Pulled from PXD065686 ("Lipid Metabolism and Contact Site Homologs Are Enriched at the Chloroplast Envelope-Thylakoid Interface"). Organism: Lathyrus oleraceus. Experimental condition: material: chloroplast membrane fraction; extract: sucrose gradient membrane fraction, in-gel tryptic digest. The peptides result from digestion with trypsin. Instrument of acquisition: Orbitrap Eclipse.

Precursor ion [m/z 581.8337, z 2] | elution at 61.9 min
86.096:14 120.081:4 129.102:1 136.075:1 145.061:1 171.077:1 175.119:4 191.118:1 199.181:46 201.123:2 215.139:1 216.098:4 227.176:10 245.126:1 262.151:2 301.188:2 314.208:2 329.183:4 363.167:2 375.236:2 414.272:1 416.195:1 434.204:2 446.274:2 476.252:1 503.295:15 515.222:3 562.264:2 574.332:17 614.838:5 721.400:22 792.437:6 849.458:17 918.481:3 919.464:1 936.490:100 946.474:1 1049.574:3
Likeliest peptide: LISGAFAGAISR - 99%
Modifications: none
Calculated monoisotopic mass: 1161.6506 Da
Precursor error: +1.9 ppm
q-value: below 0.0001
Organism: Pisum sativum
Measured neutral mass: 1161.653 Da
Explained peaks: 175.12 is y1, 262.15 is y2, 375.24 is y3, 446.27 is y4, 503.30 is y5, 574.33 is y6, 721.40 is y7, 792.44 is y8, 849.46 is y9, 936.49 is y10, 1049.57 is y11, 227.18 is b2, 314.21 is b3, 245.13 is y2-NH3, 918.48 is y10-H2O, 919.46 is y10-NH3, 199.18 is a2, 145.06 is int. SG, 201.12 is int. IS, 216.10 is int. SGA, 329.18 is int. ISGA, 363.17 is int. SGAF, 86.10 is imm. L/I, 120.08 is imm. F